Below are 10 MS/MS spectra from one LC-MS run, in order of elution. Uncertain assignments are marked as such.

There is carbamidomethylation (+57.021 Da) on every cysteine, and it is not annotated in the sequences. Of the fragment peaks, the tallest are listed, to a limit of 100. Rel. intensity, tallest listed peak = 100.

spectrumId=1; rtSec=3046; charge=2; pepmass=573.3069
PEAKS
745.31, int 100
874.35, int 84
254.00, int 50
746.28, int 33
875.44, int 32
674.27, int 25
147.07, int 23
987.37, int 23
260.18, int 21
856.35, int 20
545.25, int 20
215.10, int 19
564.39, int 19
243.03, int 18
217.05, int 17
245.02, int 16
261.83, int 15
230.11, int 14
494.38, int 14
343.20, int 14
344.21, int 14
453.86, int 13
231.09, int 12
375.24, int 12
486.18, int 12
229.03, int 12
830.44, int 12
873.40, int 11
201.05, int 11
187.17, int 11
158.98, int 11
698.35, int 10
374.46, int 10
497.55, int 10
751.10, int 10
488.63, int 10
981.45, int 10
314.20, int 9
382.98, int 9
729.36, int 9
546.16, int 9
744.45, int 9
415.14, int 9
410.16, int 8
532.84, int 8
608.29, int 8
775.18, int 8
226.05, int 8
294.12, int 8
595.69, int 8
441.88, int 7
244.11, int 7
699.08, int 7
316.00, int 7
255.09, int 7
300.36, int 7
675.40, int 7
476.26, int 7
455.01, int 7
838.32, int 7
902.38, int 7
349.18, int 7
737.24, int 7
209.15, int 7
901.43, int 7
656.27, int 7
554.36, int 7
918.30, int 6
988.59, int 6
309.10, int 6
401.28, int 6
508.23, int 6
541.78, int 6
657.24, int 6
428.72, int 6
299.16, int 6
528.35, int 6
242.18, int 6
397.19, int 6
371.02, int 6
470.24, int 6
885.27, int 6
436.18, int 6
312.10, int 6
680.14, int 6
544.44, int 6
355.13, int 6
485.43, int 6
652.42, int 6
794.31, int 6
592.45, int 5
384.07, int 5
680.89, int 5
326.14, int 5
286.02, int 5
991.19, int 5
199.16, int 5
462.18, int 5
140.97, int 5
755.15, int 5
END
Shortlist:
1. GTIEAEGIN[Deamidated]IK: firm, 98%
PTMs: deamidation on N9
Theoretical neutral mass: 1144.5976 Da
Bonds covered: 8 of 10
Residues whose order the peaks leave open: G1-T2, G7-I8
Peak assignments: b2-H2O = 140.97, y1 = 147.07, b2 = 158.98, y2-H2O = 242.18, b3-H2O = 254.00, y2 = 260.18, y3 = 375.24, y4-H2O = 470.24, y9(2+) = 494.38, y5 = 545.25, y5 13C = 546.16, precursor-H2O(2+) = 564.39, y6-H2O = 656.27, y6 = 674.27, y6 13C = 675.40, y7 = 745.31, y7 13C = 746.28, y8-H2O = 856.35, y8 = 874.35, y8 13C = 875.44, b10-H2O = 981.45, y9 = 987.37

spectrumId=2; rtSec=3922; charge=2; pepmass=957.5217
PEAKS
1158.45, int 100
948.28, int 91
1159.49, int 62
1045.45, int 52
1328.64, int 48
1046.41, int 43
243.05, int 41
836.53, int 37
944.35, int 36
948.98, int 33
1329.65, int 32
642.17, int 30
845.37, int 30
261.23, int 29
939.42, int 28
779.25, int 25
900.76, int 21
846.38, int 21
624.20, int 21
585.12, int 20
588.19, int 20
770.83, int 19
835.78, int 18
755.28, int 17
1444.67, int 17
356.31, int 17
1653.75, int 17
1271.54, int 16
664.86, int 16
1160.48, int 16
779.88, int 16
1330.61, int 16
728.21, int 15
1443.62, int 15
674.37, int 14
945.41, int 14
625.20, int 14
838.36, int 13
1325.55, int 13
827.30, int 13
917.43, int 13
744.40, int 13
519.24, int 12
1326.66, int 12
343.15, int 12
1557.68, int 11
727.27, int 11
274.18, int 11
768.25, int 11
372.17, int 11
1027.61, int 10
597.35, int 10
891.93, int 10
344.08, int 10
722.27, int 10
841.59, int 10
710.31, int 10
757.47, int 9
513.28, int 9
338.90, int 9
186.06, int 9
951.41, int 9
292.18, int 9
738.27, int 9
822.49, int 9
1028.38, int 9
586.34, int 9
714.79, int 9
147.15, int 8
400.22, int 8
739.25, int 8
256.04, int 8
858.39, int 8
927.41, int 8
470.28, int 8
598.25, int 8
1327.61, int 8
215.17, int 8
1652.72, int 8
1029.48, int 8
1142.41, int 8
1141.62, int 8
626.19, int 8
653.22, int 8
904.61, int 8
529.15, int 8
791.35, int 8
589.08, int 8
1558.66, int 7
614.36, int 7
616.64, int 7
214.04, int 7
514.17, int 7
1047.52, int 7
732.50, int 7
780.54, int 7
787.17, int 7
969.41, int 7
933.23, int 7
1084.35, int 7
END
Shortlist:
1. IEINDGILTVTRPTENK selected as M+1: firm, 99%
PTMs: none
Theoretical neutral mass: 1912.0266 Da
Bonds covered: 13 of 16
Residues whose order the peaks leave open: I1-E2, P13-E15
Peak assignments: y1 = 147.15, a2 = 215.17, b2 = 243.05, b4 = 470.28, b5 = 585.12, y5 = 588.19, y5 13C = 589.08, a6 = 614.36, b6-H2O = 624.20, b6 = 642.17, y12(2+) = 664.86, y13(2+) = 722.27, a7 or y6-NH3 = 727.27, b7-NH3 = 738.27, y6 = 744.40, b7 = 755.28, y7 = 845.37, y8-NH3 = 927.41, y8 = 944.35, y8 13C = 945.41, precursor-H2O(2+) = 948.28, precursor-NH3(2+) = 948.98, b9-H2O = 951.41, b9 = 969.41, y9 = 1045.45, y9 13C = 1046.41, y10 = 1158.45, y10 13C = 1159.49, y11 = 1271.54, b12 = 1325.55, b12 13C = 1326.66, y12 = 1328.64, y12 13C = 1329.65, y13 = 1443.62, y14 = 1557.68, y14 13C = 1558.66, b15 = 1652.72, y15-NH3 = 1653.75

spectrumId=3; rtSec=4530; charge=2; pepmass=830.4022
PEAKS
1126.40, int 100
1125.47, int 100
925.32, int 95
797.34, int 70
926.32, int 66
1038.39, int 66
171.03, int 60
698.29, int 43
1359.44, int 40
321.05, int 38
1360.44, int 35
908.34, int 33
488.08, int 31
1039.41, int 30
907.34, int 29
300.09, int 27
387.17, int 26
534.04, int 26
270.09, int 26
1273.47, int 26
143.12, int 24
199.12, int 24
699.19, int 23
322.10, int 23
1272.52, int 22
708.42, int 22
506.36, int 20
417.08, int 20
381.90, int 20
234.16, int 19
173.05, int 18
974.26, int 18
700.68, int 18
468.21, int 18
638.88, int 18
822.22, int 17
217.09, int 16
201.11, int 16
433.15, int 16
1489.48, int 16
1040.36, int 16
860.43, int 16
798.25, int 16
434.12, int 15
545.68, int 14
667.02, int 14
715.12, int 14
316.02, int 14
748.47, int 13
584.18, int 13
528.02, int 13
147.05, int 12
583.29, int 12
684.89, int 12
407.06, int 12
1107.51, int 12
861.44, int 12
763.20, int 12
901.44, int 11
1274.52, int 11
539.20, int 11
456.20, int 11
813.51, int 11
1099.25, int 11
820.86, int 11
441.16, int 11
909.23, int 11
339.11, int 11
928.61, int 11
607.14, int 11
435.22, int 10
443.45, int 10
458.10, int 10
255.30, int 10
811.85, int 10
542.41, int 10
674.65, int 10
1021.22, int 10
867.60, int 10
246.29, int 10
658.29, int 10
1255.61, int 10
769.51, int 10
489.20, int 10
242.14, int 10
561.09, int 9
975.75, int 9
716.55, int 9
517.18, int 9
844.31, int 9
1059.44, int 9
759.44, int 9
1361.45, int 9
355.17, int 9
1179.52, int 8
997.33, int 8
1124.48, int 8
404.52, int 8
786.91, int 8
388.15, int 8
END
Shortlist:
1. VAESFSIQVDDFSSK selected as M+1: firm, 99%
PTMs: none
Theoretical neutral mass: 1657.7835 Da
Bonds covered: 13 of 14
Residues whose order the peaks leave open: V1-A2
Peak assignments: a2 = 143.12, y1 = 147.05, b2 = 171.03, y2 = 234.16, b3 = 300.09, y3 = 321.05, b4 = 387.17, b4 13C = 388.15, y4 = 468.21, b5 = 534.04, y5 = 583.29, y6 = 698.29, y6 13C = 699.19, y7 = 797.34, y7 13C = 798.25, precursor-H2O(2+) = 820.86, b8-H2O = 844.31, y8-H2O = 907.34, y8-NH3 = 908.34, y8-NH3 13C = 909.23, y8 = 925.32, y8 13C = 926.32, y9 = 1038.39, y9 13C = 1039.41, b10-NH3 = 1059.44, y10 = 1125.47, y11 = 1272.52, y12 = 1359.44, y12 13C = 1360.44

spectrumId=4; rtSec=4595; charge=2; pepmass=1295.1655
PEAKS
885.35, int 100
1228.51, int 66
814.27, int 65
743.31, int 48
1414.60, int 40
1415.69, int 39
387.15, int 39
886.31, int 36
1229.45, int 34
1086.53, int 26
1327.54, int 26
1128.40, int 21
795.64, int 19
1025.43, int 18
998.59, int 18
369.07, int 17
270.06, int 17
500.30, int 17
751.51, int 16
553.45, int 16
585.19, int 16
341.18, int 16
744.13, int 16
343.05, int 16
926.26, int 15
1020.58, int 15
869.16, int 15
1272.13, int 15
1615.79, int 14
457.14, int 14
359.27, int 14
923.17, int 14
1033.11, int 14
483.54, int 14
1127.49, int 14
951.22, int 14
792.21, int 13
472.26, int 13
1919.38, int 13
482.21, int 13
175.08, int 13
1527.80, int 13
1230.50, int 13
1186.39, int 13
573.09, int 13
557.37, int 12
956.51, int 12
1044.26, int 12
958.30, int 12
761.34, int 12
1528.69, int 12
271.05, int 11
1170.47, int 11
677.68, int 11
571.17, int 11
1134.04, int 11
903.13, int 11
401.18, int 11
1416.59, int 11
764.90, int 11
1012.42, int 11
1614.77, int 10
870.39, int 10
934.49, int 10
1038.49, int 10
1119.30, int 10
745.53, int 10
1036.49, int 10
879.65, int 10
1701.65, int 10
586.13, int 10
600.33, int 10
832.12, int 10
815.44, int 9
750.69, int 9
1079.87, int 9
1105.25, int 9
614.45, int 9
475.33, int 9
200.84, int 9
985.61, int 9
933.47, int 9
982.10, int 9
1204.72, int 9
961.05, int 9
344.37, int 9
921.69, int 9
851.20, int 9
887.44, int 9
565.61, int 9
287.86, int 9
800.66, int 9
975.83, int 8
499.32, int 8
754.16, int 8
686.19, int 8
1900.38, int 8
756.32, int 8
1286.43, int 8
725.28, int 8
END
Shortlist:
1. ESAVIATNTSSLSVTEIAAGTQNPAR selected as M+1: firm, 99%
PTMs: none
Theoretical neutral mass: 2587.3089 Da
Bonds covered: 19 of 25
Residues whose order the peaks leave open: E1-A3, T7-T9, E16-I17, P24-A25
Peak assignments: y1 = 175.08, b3-H2O = 270.06, b3 = 287.86, y3 = 343.05, b4-H2O = 369.07, b4 = 387.15, y4 = 457.14, a5 = 472.26, b5-H2O = 482.21, b5 = 500.30, b6 = 571.17, y5 = 585.19, y6 = 686.19, y7-H2O = 725.28, y7 = 743.31, y7 13C = 744.13, y8 = 814.27, y8 13C = 815.44, y9 = 885.35, y9 13C = 886.31, y11 = 1127.49, y12 = 1228.51, y12 13C = 1229.45, precursor-NH3(2+) = 1286.43, y13 = 1327.54, y14 = 1414.60, y14 13C = 1415.69, y15 = 1527.80, y15 13C = 1528.69, y16 = 1614.77, y17 = 1701.65

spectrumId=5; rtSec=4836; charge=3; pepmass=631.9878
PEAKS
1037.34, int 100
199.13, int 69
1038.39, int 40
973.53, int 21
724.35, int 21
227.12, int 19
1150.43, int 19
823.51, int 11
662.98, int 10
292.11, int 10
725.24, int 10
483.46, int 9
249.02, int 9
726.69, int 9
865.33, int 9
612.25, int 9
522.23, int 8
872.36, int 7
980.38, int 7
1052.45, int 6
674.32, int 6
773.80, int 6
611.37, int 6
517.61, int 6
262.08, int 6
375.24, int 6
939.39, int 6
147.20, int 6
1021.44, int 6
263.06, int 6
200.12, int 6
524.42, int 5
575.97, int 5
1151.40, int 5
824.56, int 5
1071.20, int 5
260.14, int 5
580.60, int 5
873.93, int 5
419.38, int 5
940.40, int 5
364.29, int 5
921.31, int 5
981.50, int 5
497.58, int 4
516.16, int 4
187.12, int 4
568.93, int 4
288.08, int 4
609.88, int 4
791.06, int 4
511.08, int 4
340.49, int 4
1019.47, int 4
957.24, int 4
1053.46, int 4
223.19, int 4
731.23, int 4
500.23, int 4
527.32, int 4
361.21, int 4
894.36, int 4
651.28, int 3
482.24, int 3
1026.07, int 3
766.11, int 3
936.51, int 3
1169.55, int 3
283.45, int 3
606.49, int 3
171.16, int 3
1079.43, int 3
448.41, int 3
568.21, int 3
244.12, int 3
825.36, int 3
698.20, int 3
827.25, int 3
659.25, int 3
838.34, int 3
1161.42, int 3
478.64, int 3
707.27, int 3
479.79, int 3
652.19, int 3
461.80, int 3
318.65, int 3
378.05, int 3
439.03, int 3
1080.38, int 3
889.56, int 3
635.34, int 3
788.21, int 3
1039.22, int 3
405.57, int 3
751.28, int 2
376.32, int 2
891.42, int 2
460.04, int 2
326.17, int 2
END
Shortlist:
1. EDQHGMGTTLVLSYLTK selected as M+1: firm, 99%
PTMs: none
Theoretical neutral mass: 1891.9350 Da
Bonds covered: 8 of 16
Residues whose order the peaks leave open: E1-M6, G7-T8, L10-V11, L15-T16
Peak assignments: y1 = 147.20, b2-H2O = 227.12, y3 = 361.21, y4 = 524.42, y5 = 611.37, b6 = 698.20, y6 = 724.35, y6 13C = 725.24, y7 or b15(2+) = 823.51, b16-H2O(2+) or b16-NH3(2+) = 865.33, y8 = 936.51, y9 = 1037.34, y9 13C = 1038.39, b11 = 1169.55

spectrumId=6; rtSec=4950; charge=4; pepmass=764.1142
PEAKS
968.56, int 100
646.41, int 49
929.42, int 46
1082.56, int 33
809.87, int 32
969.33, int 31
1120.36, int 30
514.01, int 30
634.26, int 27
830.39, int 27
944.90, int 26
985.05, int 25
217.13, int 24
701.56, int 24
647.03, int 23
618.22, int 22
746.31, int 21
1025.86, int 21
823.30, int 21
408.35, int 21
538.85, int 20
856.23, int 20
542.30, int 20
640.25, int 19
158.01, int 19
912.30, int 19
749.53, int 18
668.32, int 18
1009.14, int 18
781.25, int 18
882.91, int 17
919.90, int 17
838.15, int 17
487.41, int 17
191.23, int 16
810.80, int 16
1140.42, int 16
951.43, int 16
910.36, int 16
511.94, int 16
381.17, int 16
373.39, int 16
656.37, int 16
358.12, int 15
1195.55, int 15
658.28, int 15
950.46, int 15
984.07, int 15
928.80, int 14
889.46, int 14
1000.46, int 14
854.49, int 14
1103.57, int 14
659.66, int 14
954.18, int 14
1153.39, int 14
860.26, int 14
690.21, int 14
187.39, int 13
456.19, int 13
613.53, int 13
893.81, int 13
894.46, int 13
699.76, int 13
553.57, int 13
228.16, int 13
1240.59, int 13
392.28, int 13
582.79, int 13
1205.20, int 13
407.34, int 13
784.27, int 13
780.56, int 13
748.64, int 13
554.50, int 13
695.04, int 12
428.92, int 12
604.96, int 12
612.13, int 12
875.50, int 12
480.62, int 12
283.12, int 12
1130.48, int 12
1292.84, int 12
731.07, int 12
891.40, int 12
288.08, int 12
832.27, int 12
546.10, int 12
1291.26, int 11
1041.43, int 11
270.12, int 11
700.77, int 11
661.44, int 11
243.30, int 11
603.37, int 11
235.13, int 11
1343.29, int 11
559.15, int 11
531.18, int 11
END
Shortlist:
1. MIAFIGGAQIDPYGNVNSTCIGDYHNPK selected as M+1: good, 90%
PTMs: only the fixed ones
Theoretical neutral mass: 3051.4219 Da
Bonds covered: 9 of 27
Residues whose order the peaks leave open: M1-Q9, Y13-G14, N15-T19, C20-I21, G22-D23, Y24-H25, N26-K28
Peak assignments: a2 = 217.13, a3 = 288.08, y3 = 358.12, y11(2+) or y17(3+) = 646.41, y5 = 658.28, y14(2+) = 809.87, y7 = 830.39, b9 = 889.46, y16(2+) = 919.90, y17(2+) = 968.56, y18(2+) = 1025.86, y19(2+) = 1082.56, y9 = 1103.57

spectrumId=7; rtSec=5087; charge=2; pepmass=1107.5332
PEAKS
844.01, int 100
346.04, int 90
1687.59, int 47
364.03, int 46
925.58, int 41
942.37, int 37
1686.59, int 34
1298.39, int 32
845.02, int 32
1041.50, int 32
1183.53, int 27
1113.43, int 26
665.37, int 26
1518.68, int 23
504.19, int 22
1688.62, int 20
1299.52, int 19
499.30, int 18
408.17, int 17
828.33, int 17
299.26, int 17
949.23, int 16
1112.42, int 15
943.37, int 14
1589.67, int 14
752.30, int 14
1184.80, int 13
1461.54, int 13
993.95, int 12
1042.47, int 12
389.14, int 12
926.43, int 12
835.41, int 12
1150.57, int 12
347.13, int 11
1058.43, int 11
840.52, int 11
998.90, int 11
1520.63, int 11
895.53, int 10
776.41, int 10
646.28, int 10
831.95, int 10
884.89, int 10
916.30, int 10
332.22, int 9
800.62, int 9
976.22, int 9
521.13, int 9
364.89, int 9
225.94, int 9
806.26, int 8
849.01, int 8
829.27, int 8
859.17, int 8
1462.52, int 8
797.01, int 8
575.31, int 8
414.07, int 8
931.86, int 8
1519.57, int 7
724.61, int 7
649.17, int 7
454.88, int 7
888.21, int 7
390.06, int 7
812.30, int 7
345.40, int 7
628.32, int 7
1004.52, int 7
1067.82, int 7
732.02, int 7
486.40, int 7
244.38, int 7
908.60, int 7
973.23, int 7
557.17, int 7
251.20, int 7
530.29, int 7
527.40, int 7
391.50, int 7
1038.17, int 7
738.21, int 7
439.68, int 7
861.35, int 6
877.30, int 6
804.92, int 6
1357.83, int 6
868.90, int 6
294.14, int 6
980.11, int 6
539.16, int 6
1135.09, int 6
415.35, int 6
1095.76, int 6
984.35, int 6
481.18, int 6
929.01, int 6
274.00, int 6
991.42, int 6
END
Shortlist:
1. ISYYPAGYDAAVNYGSLNFK selected as M+1: firm, 99%
PTMs: none
Theoretical neutral mass: 2212.0477 Da
Bonds covered: 15 of 19
Residues whose order the peaks leave open: I1-Y3, G15-S16, F19-K20
Peak assignments: y2 = 294.14, b3-H2O = 346.04, b3 = 364.03, b3 13C = 364.89, y3 = 408.17, y4-NH3 = 504.19, y4 = 521.13, y6 = 665.37, b7 = 752.30, y7 = 828.33, y7 13C = 829.27, y16(2+) = 844.01, y17(2+) = 925.58, y8 = 942.37, y8 13C = 943.37, y9 = 1041.50, y9 13C = 1042.47, y10 = 1112.42, y11 = 1183.53, y12 = 1298.39, y12 13C = 1299.52, y13 = 1461.54, y13 13C = 1462.52, y14 = 1518.68, y14 13C = 1519.57, a14 = 1520.63, y15 = 1589.67, y16 = 1686.59

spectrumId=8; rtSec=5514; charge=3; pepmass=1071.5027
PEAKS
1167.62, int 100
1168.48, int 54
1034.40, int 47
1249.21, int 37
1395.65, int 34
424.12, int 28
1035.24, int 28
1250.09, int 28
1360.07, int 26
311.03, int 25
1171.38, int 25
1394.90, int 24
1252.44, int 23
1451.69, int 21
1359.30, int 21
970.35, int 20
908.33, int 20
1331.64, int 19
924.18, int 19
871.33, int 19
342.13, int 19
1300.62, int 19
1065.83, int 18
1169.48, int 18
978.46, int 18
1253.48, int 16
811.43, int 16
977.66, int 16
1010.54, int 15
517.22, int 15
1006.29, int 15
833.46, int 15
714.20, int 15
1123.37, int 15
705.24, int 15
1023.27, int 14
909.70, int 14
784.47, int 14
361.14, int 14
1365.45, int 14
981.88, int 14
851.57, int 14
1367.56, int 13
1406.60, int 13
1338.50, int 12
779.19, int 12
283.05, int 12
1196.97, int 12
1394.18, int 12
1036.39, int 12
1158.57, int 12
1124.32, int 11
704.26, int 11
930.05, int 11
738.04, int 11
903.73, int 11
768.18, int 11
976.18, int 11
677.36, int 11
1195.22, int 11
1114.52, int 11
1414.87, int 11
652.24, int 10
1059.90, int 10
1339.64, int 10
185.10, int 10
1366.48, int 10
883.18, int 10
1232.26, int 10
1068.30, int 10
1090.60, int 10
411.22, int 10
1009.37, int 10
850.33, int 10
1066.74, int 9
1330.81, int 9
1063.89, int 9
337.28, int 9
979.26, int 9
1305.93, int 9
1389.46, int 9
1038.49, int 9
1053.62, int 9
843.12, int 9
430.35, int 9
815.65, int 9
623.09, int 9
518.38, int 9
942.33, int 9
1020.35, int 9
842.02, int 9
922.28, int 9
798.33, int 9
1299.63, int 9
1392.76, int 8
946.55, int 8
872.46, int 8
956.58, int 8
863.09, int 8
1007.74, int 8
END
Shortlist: unknown

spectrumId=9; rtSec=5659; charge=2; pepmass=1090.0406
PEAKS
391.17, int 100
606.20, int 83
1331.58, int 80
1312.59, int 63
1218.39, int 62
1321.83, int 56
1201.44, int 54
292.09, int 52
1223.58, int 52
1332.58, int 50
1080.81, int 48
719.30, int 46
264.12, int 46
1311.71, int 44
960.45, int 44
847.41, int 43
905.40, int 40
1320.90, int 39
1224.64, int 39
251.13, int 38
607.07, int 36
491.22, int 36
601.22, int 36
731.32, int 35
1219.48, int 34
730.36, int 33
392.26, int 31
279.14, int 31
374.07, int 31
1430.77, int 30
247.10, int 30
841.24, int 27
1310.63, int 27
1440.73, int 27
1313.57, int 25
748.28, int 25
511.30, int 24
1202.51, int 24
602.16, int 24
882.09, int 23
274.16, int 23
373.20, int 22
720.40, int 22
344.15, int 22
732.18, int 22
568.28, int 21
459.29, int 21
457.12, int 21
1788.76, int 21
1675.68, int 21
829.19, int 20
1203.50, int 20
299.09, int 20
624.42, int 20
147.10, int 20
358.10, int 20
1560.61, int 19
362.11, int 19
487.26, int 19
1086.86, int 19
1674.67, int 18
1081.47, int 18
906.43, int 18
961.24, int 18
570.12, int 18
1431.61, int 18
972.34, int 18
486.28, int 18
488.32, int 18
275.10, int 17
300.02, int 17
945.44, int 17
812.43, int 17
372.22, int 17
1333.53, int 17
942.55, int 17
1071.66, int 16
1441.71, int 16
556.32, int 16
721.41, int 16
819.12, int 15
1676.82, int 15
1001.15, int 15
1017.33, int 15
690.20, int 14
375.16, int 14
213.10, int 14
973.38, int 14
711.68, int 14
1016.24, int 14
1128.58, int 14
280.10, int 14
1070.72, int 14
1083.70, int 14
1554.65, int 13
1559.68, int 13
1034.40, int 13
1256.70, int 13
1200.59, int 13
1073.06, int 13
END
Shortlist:
1. QYVIDEVLQGQWIDENTK selected as M+1: firm, 99%
PTMs: none
Theoretical neutral mass: 2177.0641 Da
Bonds covered: 13 of 17
Residues whose order the peaks leave open: Q1-Y2, Q9-Q11, N16-T17
Peak assignments: y1 = 147.10, a2 = 264.12, b2-H2O = 274.16, b2 = 292.09, y3-H2O = 344.15, y3 = 362.11, b3-H2O = 373.20, b3-NH3 = 374.07, b3 = 391.17, b3 13C = 392.26, b4-H2O = 486.28, b4-NH3 = 487.26, y4 = 491.22, b5-H2O = 601.22, y5 = 606.20, y5 13C = 607.07, y6 = 719.30, y6 13C = 720.40, b6-H2O = 730.36, b6-NH3 = 731.32, b6-NH3 13C = 732.18, b6 = 748.28, b7 = 847.41, y7 = 905.40, y7 13C = 906.43, b8 = 960.45, precursor-H2O(2+) = 1080.81, b10-NH3 = 1128.58, y10 = 1218.39, y10 13C = 1219.48, y11 = 1331.58, y11 13C = 1332.58, y12 = 1430.77, y12 13C = 1431.61, y13 = 1559.68, y14 = 1674.67, y14 13C = 1675.68

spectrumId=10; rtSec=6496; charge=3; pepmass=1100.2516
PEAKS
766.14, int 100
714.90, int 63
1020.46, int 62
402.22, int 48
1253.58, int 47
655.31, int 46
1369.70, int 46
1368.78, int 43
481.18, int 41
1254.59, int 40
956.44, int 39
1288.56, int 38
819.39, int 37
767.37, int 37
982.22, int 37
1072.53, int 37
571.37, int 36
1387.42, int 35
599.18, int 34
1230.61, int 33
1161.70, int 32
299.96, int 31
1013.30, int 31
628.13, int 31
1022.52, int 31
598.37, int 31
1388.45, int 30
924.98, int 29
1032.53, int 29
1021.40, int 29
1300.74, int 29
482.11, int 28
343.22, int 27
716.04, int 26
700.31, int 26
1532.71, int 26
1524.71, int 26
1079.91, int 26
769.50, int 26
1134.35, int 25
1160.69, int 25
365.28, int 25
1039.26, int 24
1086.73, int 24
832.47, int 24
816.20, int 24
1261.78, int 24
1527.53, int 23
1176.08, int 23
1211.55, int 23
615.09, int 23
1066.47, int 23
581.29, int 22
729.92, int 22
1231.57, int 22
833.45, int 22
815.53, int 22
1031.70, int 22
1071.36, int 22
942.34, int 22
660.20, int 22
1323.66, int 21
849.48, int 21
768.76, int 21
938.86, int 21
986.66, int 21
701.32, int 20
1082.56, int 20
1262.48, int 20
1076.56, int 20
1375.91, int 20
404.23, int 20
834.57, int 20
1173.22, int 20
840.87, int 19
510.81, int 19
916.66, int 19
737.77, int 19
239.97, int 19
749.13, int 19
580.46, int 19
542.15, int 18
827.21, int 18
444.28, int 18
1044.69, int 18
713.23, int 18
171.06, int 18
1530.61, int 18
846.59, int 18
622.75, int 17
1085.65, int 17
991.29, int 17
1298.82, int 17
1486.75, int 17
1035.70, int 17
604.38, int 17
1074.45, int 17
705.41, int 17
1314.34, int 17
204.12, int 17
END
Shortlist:
1. AEELGVTPLATIVSYASAGVDPSIMGIGPVPASK selected as M+1: good, 90%
PTMs: none
Theoretical neutral mass: 3296.7214 Da
Bonds covered: 11 of 33
Residues whose order the peaks leave open: A1-V6, P8-T11, I12-A18, G19-V20, P22-I24, M25-I27, P29-V30, P31-A32, S33-K34
Peak assignments: y4 = 402.22, y6-NH3 or b6-H2O = 581.29, y6 = 598.37, b6 = 599.18, y7 = 655.31, b7 = 700.31, y10 = 956.44, b11 = 1082.56, y13 = 1253.58, y13 13C = 1254.59, y14 = 1368.78, y14 13C = 1369.70, y16 = 1524.71, b32(2+) = 1532.71

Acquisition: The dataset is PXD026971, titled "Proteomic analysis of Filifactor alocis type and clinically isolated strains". Source organism: Filifactor alocis. The sample: material: cells; medium: fastidious anaerobe agar; time: 3 days; extract: tryptic digest (PreOmics iST). The digest was prepared with trypsin. Fragmentation by HCD; spectra measured on Orbitrap Fusion. Fragment masses are of low resolution, good to about 0.5 m/z.